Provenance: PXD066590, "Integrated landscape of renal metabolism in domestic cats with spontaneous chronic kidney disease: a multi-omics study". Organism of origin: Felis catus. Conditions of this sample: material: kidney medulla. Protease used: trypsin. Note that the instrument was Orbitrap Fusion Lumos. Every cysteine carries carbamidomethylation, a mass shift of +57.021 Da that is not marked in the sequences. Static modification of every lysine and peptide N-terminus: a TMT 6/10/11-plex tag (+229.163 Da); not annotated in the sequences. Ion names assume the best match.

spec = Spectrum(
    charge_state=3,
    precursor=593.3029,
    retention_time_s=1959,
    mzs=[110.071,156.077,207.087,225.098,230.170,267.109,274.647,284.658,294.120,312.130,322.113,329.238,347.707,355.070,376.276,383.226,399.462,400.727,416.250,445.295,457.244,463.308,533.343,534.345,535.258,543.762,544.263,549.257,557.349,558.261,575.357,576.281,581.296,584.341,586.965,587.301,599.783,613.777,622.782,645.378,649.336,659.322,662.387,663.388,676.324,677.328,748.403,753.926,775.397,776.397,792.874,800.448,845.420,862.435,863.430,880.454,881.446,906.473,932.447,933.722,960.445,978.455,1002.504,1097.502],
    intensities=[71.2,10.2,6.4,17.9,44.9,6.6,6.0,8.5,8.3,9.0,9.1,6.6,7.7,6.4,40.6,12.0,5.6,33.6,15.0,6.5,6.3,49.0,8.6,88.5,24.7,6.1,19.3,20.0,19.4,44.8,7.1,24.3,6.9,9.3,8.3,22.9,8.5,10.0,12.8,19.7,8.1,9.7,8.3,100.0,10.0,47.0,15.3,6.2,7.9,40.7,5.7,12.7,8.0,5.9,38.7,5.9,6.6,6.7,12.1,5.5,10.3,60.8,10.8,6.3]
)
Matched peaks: 376.276 -> y(1) +K; 463.308 -> y(2) +S; 534.345 -> y(3) +A; 663.388 -> y(4) +E; 800.448 -> y(5) +H; 400.727 -> y(5)^2+; 1002.504 -> y(7) +SN[+0.9840]; 416.250 -> b(1) +W; 576.281 -> b(2) +C; 677.328 -> b(3) +T; 776.397 -> b(4) +V; 863.430 -> b(5) +S; 978.455 -> b(6) +N[+0.9840]; 558.261 -> b(7)^2+ +H; 622.782 -> b(8)^2+ +E; 445.295 -> y(2)-18; 645.378 -> y(4)-18; 659.322 -> b(3)-18; 845.420 -> b(5)-18; 960.445 -> b(6)-18; 1097.502 -> b(7)-18; 549.257 -> b(7)-18^2+; 613.777 -> b(8)-18^2+; 649.336 -> a(3); 748.403 -> a(4); 587.301 -> p-18^3+; 267.109 -> int HE; 110.071 -> imm. H; 230.170 -> tag ion
Best match: WCTVSN[+0.9840]HEASK
Est. probability: 99%
Other contenders: n/a
Modified residues: deamidation on N6
Formula: C71[13C]8H122N18[15N]2O24S
Calculated mass: 1776.8871 Da
Precursor error: -0.1 ppm
Protein match: Serotransferrin (TF, A0ABI7XZV6)
Location: 28-38
Observed mass: 1776.887 Da
Order not fixed by the main ion series: none